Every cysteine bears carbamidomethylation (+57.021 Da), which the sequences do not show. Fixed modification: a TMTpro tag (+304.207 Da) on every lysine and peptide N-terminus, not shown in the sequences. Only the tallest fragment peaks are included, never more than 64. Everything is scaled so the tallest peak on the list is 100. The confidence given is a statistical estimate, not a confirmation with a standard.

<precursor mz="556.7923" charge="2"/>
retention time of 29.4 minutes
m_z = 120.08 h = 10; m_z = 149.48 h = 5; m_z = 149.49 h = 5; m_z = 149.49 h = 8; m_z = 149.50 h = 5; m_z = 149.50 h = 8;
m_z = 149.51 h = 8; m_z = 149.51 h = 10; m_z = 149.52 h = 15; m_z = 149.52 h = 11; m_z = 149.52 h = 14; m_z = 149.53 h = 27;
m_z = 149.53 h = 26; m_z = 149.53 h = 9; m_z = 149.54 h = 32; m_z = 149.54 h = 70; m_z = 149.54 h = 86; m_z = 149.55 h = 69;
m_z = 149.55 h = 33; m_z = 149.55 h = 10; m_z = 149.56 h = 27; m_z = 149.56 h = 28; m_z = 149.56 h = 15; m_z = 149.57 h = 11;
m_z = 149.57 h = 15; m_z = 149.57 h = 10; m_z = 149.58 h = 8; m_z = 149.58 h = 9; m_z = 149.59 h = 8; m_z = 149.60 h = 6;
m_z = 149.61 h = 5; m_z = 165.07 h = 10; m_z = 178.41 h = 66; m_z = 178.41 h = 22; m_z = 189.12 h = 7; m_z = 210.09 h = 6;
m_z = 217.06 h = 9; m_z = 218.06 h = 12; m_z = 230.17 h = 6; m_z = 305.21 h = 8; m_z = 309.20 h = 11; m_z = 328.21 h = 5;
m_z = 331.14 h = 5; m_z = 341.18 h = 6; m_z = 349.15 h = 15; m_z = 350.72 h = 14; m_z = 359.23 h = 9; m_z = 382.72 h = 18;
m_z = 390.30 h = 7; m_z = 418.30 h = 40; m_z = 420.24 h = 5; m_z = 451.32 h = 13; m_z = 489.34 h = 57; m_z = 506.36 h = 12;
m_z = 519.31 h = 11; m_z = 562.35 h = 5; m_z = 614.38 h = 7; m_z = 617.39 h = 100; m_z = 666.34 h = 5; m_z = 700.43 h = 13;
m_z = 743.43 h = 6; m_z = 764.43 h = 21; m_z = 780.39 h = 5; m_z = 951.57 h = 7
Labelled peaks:
189.12 → y2 +GL
349.15 → y3 +C
418.30 → b1 +L
489.34 → b2 +A
617.39 → b3 +Q
764.43 → b4 +M(ox)
331.14 → y3-H2O
700.43 → b4-CH4SO
390.30 → a1
305.21 → tag ion
Best candidate: LAQM(ox)CGL
Match probability: 0.98
Mods: oxidation on M4
Elemental formula: C40[13C]7H82N10[15N]2O14S2
Precursor error: +0.9 ppm
Source protein: Clathrin heavy chain 1 (CLTC, Q00610)
Species: Homo sapiens
Precursor neutral mass: 1111.570 Da
Termini: one end was not made by the enzyme
Residues the ladder does not order: G6-L7

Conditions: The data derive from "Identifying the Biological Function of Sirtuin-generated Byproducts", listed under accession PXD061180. The analysed material came from Homo sapiens. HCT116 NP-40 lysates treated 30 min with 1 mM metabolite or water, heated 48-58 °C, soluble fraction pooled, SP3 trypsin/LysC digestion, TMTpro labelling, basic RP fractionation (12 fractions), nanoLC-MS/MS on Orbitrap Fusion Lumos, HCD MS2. Experimental condition: strain: HCT116; material: cell lysate; extract: soluble fraction after 48-58 °C heat gradient; multiplexed treatments: water control, O-acetyl-ADP-ribose, ADP-ribose, nicotinamide, NAD, AMP (1 mM each). Enzyme used for proteolysis: trypsin. MS2 spectra: HCD, acquired on Orbitrap Fusion Lumos.